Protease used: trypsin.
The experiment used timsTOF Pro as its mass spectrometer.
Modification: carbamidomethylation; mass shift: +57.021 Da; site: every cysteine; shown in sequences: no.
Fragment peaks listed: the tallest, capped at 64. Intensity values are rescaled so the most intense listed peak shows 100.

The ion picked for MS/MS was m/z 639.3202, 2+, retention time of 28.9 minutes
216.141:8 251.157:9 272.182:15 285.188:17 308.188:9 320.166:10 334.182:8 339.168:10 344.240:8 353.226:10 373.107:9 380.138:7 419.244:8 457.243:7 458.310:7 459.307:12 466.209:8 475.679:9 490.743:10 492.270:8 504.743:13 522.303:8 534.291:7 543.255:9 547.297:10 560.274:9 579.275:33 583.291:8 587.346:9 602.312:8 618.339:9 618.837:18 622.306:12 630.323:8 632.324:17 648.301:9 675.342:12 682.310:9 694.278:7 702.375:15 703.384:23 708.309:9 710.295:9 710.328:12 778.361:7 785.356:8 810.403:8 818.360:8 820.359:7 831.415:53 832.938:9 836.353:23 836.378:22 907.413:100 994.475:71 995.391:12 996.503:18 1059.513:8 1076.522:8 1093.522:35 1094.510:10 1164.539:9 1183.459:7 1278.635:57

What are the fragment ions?
| m/z | ion |
|---|---|
| 419.244 | y(3) +LMR |
| 579.275 | y(4) +C |
| 708.309 | y(5) +E |
| 836.378 | y(6) +Q |
| 907.413 | y(7) +A |
| 1093.522 | y(9) +SV |
| 1164.539 | y(10) +A |
| 818.360 | y(6)-H2O |
| 630.323 | p-H2O++ |

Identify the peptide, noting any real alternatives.
LASVAQECLMR [0.99]

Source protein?
Acyl-CoA thioesterase 2 (CCNA_03764, A0A0H3CDZ4), residues 271 to 281.

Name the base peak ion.
m/z 907.413 corresponds to y(7), i.e. the last 7 residues (AQECLMR), charge 1+.

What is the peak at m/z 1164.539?
The ion y(10) gives the peak at m/z 1164.539; it corresponds to the last 10 residues (ASVAQECLMR), charge 1+.